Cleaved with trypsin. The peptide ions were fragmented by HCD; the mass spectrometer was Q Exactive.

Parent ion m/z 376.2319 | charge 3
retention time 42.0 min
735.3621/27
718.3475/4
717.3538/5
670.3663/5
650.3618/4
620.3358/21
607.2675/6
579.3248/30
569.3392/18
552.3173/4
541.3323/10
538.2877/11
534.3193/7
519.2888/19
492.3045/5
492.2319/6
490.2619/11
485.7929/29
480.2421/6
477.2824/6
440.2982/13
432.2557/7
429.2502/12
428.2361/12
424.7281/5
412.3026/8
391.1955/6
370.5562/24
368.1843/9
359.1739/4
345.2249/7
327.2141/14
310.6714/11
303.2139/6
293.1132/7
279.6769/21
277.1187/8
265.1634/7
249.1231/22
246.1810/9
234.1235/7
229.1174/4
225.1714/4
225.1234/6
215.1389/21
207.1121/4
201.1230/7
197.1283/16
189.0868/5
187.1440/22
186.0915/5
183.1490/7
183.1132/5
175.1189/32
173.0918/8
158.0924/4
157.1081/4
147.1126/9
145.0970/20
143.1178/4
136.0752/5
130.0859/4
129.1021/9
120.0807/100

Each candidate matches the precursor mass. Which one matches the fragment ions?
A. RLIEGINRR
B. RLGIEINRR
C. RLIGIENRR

Answer: B
Number of matched b and y ions: 5 for A, 7 for B and 4 for C.

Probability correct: 99%
Marked peaks: 175.1189 y1, 279.6769 y4(2+), 429.2502 y7(2+), 485.7929 y8(2+), 327.2141 b3, 440.2982 b4, 569.3392 b5, 157.1081 y1-H2O, 158.0924 y1-NH3, 428.2361 y3-NH3, 670.3663 y5-NH3, 477.2824 y8-NH3(2+), 552.3173 b5-NH3, 412.3026 a4, 370.5562 precursor-NH3(3+)
Probably mixed in: FELDTSERK [z=3] - 147.1126 y1, 277.1187 b2, 303.2139 y2, 432.2557 y3, 519.2888 y4, 620.3358 y5, 735.3621 y6